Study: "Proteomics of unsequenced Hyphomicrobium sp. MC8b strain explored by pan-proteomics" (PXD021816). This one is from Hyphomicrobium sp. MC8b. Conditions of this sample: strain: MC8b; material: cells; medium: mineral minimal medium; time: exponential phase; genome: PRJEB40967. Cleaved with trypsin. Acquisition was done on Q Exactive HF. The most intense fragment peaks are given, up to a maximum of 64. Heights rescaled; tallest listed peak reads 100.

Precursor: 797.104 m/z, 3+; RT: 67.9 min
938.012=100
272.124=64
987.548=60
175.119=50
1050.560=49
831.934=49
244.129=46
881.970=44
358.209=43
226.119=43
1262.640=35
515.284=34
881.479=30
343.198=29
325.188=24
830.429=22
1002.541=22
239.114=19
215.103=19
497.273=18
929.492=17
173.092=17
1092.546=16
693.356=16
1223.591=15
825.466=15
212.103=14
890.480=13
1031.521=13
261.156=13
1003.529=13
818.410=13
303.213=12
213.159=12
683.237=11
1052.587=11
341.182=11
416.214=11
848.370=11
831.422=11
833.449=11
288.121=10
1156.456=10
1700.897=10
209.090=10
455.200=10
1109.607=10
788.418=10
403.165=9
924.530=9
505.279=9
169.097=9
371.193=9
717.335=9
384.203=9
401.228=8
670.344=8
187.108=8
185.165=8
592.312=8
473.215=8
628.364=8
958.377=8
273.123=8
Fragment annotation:
175.119	y1+
788.418	y7+
1050.560	y9+
1262.640	y11+
831.934	y14++
881.479	y15++
938.012	y16++
987.548	y17++
173.092	b2+
288.121	b3+
416.214	b4+
515.284	b5+
628.364	b6+
273.123	y2-NH3+
929.492	y16-NH3++
497.273	b5-H2O+
343.198	int DKV
401.228	int PFR
Sequence: TADKVIVPFRPDYVSQLAVDR
Assignment confidence: secure
Calculated mass: 2388.2801 Da | Matched intensity: 42% | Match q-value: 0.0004 | Measured neutral mass: 2388.290 Da | Stretches of unproven order: T1-A2, P8-R10, P11-D12, Y13-V14, S15-D20